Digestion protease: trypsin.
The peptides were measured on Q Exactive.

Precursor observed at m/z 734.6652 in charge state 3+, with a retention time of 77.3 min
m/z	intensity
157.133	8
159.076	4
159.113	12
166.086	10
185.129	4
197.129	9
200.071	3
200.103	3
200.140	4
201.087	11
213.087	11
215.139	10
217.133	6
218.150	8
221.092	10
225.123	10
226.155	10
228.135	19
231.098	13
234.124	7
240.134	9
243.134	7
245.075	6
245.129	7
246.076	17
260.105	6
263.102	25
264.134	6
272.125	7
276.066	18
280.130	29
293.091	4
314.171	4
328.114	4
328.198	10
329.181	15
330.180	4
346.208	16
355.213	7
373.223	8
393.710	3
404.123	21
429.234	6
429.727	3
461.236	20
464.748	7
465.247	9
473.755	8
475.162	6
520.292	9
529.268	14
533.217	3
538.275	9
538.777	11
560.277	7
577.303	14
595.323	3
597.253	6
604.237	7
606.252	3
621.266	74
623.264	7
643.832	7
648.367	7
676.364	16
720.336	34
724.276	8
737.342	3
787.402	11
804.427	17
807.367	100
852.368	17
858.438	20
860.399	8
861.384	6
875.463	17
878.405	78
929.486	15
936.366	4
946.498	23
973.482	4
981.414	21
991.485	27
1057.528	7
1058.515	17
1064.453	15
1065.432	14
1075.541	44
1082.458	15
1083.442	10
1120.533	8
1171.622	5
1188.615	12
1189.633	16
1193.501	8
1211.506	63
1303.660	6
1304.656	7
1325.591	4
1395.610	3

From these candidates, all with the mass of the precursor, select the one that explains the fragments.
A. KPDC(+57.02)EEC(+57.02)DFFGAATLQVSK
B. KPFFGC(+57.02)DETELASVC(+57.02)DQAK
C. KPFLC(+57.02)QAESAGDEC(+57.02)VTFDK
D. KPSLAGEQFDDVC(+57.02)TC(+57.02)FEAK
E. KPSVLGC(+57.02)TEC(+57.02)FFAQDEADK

Candidate B. Ion matches (b and y): 1 for A, 18 for B, 2 for C, 2 for D and 1 for E.

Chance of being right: 0.99
Fragment assignments: internal LA-CO at 157.13, internal AS at 159.08, internal LA at 185.13, internal QA at 200.10, y2-H2O at 200.14, internal ET-H2O at 213.09, internal EL-CO at 215.14, internal PF-CO at 217.13, y2 at 218.15, internal EL-H2O at 225.12, b2 at 226.16, internal ET at 231.10, internal EL at 243.13, internal DE at 245.08, internal PF at 245.13, internal VC(+57.02) at 260.11, internal C(+57.02)D at 276.07, internal ELA at 314.17, y3-H2O at 328.20, y3-NH3 at 329.18, y3 at 346.21, b3-H2O at 355.21, b3 at 373.22, internal C(+57.02)DQ at 404.12, y4 at 461.24, internal C(+57.02)DQA at 475.16, b4 at 520.29, b9-NH3 2+ at 533.22, b10-H2O 2+ at 597.25, y5-NH3 at 604.24, b10 2+ at 606.25, y5 at 621.27, y6 at 720.34, internal PFFGC(+57.02)D at 724.28, b6 at 737.34, y7 at 807.37, b7 at 852.37, y8-H2O at 860.40, y8-NH3 at 861.38, y8 at 878.41, y9-H2O at 973.48, b8 at 981.41, y9 at 991.49, b9-H2O at 1064.45, b9-NH3 at 1065.43, b9 at 1082.46, y10 at 1120.53, b10-H2O at 1193.50, b10 at 1211.51